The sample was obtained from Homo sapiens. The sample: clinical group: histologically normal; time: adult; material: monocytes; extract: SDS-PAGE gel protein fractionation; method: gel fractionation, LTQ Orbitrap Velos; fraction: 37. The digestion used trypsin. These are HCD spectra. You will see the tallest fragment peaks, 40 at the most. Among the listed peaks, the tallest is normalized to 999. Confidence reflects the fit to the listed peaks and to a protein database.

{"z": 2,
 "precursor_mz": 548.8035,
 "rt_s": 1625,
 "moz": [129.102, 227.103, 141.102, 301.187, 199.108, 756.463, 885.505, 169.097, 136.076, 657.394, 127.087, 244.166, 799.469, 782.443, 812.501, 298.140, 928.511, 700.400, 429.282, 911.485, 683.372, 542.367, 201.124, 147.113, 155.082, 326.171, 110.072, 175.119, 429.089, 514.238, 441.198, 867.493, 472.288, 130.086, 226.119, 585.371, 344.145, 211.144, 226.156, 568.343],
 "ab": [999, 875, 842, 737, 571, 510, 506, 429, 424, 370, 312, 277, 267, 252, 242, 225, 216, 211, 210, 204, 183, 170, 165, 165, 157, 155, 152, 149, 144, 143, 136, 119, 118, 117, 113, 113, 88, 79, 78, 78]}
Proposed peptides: {"[+43.0058]-APEVDIKGPK": "55%", "APEVDIK[+43.0058]GPK": "40%"}
These differ only in where the modification sits.
Protein: Neuroblast differentiation-associated protein AHNAK (AHNAK, Q09666) | Residues: 4032-4041 | Taxon: Homo sapiens
Marked peaks for the leading candidate: y_1 (147.113), y_2 (244.166), y_3 (301.187), y_4 (429.282), y_5 (542.367), y_6 (657.394), y_7 (756.463), y_8 (885.505), y_1-18 (129.102), y_1-17 (130.086), y_2-18 (226.156), y_8-18 (867.493), int. PEV (326.171), int. EVD (344.145), int. PEVD (441.198)